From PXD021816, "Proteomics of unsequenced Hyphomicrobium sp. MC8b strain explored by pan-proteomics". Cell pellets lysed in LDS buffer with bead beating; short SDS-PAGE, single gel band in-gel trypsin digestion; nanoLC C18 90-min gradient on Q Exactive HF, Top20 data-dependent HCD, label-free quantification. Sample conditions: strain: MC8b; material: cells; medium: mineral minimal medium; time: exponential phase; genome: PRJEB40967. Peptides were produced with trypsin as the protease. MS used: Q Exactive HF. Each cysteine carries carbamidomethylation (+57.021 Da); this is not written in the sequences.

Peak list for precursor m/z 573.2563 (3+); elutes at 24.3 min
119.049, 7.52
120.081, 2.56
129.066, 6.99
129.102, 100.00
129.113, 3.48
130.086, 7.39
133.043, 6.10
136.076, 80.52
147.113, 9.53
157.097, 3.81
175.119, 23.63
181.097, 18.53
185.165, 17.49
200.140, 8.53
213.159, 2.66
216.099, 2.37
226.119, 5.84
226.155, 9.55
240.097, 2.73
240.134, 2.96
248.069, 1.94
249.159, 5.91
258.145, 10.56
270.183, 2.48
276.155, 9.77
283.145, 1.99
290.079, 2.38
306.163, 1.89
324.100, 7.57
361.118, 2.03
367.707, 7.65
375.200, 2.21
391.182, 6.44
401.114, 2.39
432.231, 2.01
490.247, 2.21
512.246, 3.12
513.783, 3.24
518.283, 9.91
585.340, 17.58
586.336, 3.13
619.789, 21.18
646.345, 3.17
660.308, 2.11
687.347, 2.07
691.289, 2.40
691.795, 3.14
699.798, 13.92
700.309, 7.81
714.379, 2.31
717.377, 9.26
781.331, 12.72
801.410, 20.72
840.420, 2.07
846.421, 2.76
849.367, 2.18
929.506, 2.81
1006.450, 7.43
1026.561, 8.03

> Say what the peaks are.
129.102: a2; 136.076: immonium Y; 175.119: y1; 619.789: y10(2+); 699.798: y11(2+); 781.331: y12(2+); 518.283: y4-NH3; 717.377: y6-NH3; 367.707: y6(2+); 324.100: int YC; 1006.450: y8-NH3; 133.043: immonium C(cam); 157.097: b2; 129.113: immonium R; 646.345: y5-NH3; 691.795: y11-NH3(2+) isotope; 512.246: y8(2+); 846.421: y7-NH3; 120.081: immonium F; 691.289: y11-NH3(2+); 290.079: int CE; 216.099: int SQ; 361.118: int CEA; 432.231: y7(2+); 248.069: int CS

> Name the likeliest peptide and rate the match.
#1 GVYCSQCEAQGFRR (firm)

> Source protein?
Aminopeptidase N (SAMN04488557_4191, A0A1I7NX12, Hyphomicrobium facile), residues 122 to 135; it is shared, with other genes numbering 1.

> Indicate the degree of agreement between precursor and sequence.
The deviation from the calculated m/z of 573.2560 is +0.6 ppm.

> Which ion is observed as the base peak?
The m/z 129.102 peak is a2, meaning the first 2 residues (GV), charge 1+, minus CO.